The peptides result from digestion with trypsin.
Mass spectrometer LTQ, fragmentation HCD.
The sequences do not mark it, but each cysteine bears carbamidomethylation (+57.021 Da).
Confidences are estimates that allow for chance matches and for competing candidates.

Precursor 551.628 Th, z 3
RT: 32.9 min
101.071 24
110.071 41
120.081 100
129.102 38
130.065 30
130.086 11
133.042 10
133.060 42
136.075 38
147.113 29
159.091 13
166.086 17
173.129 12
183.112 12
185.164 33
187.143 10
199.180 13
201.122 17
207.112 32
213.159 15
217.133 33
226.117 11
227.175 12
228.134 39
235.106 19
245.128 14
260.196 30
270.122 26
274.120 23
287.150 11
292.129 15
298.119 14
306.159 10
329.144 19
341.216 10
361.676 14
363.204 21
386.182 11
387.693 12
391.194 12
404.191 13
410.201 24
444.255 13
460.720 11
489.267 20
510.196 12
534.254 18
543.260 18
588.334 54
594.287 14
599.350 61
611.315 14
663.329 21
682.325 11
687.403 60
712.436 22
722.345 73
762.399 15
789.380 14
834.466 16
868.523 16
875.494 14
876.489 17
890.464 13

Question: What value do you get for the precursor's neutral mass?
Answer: With 1.00728 as the proton mass, (m/z − 1.00728) × 3 = 1651.862 Da.

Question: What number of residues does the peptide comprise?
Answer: Peptide length = 14 residues.

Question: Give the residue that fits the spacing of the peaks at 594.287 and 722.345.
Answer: The distance between the peaks is 128.058, which fits the residue mass of glutamine (Q), 128.059.

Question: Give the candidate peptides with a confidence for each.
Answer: VIHEDQPFVVNDLK
Confidence in the match: 99%
Other contenders: -

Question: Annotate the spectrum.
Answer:
ion	m/z
imm(Q)	101.071
imm(H)	110.071
imm(F)	120.081
y1-18	129.102
y1-17	130.086
y1	147.113
a2	185.164
b2	213.159
y2	260.196
int VND	329.144
b6(2+)	361.676
b7(2+)	410.201
y4	489.267
int HEDQ	510.196
y5	588.334
b5	594.287
y6	687.403
b6	722.345
y7	834.466

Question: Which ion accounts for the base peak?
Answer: m/z 120.081 represents imm(F), namely the immonium ion of phenylalanine.

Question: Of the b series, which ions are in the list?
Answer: b2, b5, b6 and b7.